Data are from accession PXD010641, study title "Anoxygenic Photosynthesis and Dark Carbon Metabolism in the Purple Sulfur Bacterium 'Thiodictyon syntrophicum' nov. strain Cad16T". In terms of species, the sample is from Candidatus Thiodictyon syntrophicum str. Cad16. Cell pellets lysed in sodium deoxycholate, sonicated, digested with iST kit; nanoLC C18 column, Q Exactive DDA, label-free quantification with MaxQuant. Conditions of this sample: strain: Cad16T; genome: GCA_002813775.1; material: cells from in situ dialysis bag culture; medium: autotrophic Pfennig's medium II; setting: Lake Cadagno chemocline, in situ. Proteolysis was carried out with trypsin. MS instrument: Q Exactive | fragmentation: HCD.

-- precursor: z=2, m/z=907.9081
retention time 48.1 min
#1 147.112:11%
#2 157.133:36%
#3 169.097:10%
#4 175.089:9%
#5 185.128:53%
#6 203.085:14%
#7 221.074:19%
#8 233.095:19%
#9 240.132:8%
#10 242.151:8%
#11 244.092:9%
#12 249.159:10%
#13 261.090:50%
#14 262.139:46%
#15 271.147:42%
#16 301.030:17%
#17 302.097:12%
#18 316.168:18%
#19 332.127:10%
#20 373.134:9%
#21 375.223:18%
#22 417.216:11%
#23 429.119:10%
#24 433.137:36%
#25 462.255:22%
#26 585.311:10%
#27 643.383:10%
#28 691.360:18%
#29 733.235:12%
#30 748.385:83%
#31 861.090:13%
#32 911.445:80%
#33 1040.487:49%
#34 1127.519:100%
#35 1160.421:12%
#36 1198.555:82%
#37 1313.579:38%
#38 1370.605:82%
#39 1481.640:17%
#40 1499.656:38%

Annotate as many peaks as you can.
147.112 -> y1 +K | 262.139 -> y2 +D | 375.223 -> y3 +I | 462.255 -> y4 +S | 691.360 -> y6 +TQ | 748.385 -> y7 +G | 911.445 -> y8 +Y | 1040.487 -> y9 +E | 1127.519 -> y10 +S | 1198.555 -> y11 +A | 1313.579 -> y12 +D | 1370.605 -> y13 +G | 1499.656 -> y14 +E | 185.128 -> b2 +LA | 316.168 -> b3 +M | 1481.640 -> y14-H2O | 157.133 -> a2 | 175.089 -> int(AM-CO) | 203.085 -> int(AM) | 233.095 -> int(ME-CO) | 244.092 -> int(GDA) | 261.090 -> int(ME) | 302.097 -> int(EGD) | 332.127 -> int(AME) | 373.134 -> int(EGDA) | 433.137 -> int(MEGD)

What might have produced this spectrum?
LAMEGDASEYGTQSIDK, 99%

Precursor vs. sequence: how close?
The theoretical m/z is 907.9093, which gives an error of -1.3 ppm.

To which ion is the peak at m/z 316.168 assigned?
What appears at m/z 316.168 is b3, namely the first 3 residues (LAM), charge 1+.